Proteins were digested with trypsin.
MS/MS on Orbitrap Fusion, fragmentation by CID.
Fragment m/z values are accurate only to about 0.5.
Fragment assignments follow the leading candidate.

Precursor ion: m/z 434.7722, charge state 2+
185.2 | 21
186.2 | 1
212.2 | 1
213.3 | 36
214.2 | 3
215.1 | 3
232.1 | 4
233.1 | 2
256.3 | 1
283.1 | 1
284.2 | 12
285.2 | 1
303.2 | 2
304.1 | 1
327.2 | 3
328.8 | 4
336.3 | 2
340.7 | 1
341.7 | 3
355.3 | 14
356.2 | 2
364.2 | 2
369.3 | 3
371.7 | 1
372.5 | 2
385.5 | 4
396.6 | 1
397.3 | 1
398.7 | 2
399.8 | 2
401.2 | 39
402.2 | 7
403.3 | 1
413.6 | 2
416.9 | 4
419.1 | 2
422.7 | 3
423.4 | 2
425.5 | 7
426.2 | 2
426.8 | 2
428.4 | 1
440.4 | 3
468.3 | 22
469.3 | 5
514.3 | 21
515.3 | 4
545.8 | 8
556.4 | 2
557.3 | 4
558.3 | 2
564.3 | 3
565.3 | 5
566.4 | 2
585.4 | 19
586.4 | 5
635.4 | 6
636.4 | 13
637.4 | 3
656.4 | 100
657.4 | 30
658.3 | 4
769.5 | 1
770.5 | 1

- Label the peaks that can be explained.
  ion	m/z
y3	401.2
y4	514.3
y5	585.4
y6	656.4
y6 2+	328.8
b2	213.3
b3	284.2
b4	355.3
b5	468.3
b6	565.3
a2	185.2
a4	327.2
a5	440.4
b4 iso1	356.2
y3 iso1	402.2
b5 iso1	469.3
y4 iso1	515.3
b6 iso1	566.4
y5 iso1	586.4
y6 iso1	657.4

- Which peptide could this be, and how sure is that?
  VLAALPER (very strong)

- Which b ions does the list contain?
  b2, b3, b4, b5 and b6.

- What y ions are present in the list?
  y3, y4, y5 and y6.